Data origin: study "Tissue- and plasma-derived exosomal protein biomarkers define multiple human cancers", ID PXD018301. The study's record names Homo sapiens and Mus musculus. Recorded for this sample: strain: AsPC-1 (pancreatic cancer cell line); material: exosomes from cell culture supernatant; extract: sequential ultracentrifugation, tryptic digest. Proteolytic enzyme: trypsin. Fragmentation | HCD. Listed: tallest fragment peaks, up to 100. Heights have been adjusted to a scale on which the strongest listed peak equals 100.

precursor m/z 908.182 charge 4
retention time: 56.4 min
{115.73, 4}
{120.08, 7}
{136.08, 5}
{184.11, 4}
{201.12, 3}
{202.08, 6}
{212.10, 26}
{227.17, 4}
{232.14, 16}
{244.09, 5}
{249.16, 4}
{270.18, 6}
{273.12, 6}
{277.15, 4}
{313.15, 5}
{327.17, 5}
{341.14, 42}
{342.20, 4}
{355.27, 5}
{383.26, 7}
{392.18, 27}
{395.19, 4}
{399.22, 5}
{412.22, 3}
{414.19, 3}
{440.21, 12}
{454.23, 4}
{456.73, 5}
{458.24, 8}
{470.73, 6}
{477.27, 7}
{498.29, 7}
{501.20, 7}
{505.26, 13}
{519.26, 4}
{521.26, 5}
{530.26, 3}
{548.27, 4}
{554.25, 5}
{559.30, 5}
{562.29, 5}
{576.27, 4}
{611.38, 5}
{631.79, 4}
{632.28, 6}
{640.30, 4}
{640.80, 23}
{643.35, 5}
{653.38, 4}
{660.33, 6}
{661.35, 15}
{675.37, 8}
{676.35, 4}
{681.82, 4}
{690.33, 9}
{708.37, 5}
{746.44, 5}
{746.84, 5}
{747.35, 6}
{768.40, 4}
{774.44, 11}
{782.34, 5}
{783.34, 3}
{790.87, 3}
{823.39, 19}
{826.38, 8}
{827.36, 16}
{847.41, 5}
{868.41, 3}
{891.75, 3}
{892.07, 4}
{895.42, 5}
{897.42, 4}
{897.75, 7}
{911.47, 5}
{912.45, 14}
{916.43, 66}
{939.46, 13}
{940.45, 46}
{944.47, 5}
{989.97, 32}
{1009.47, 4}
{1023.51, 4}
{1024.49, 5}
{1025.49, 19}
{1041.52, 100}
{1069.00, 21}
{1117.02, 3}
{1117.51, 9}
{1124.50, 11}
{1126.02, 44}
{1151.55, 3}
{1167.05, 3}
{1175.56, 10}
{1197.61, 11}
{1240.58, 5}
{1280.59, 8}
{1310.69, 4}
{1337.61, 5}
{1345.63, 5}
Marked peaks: 232.14 is y2, 458.24 is y4, 660.33 is y6, 823.39 is y7, 1124.50 is y9, 746.84 is y12++, 916.43 is y15++, 989.97 is y16++, 1025.49 is y17++, 1069.00 is y18++, 1126.02 is y19++, 1175.56 is y20++, 1345.63 is y23++, 897.42 is y23+++, 501.20 is b5, 827.36 is b8, 414.19 is b8++, 940.45 is b9, 470.73 is b9++, 519.26 is b10++, 1151.55 is b11, 576.27 is b11++, 1280.59 is b12, 640.80 is b12++, 690.33 is b13++, 747.35 is b14++, 790.87 is b15++, 826.38 is b16++, 1117.02 is y19-H2O++, 1117.51 is y19-NH3++, 1167.05 is y20-NH3++, 631.79 is b12-H2O++, 632.28 is b12-NH3++, 681.82 is b13-NH3++, 912.45 is a9, 184.11 is int(PN-CO), 202.08 is int(NS), 212.10 is int(PN), 244.09 is int(NE), 273.12 is int(NSA), 327.17 is int(PTQ), 341.14 is int(PNE), 454.23 is int(LPNE), 554.25 is int(PNEVN), 708.37 is int(PLERPD), 120.08 is F immonium, 136.08 is Y immonium, 897.75 is y23+++ isotope
Likeliest peptide: GN(+0.98)DGRPTQLPNEVNSAFPLERPDWDYTTPEGR
How sure: 95%
Molecular formula: C157H233N45O55 | Bond coverage: 17 of 31 | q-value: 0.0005 | Observed mass: 3628.699 Da | Stretches of unproven order: G1-R5, P6-Q8, P18-E20, R21-D23, W24-D25, P29-E30, G31-R32